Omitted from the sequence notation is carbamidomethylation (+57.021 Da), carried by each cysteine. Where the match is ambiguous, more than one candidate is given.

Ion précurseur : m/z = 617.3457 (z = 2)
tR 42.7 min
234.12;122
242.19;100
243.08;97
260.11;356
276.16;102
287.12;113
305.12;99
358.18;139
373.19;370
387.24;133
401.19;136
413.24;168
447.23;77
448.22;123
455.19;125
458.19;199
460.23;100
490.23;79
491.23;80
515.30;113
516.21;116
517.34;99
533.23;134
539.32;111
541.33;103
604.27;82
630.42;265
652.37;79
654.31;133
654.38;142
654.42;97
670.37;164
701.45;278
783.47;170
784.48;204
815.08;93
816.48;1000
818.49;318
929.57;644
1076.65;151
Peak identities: y7+ at 816.48 | y8+ at 929.57 | y6+ at 701.45 | y5+ at 630.42 | IDAI internal at 413.24 | y9+ at 1076.65 | b3-NH3+ at 401.19 | b4+ at 533.23 | b4-NH3+ at 516.21 | b2-H2O+ at 287.12 | y2+ at 276.16 | b2+ at 305.12 | y4+ at 517.34 | b5+ at 604.27 | FIDA internal at 447.23
Leading candidate: (carb)-NFIDAIIKEK (prob. 70%)
Neutral mass: 1232.677 Da

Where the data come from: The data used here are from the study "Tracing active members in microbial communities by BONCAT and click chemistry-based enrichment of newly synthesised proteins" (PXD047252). The study's record names Saccharomyces cerevisiae and Escherichia coli str. K-12 substr. W3110. Sample conditions: extract: newly synthesised protein eluate (amino acid-blocked streptavidin beads). enzyme=trypsin. Spectra were acquired on Bruker Daltonics timsTOF series.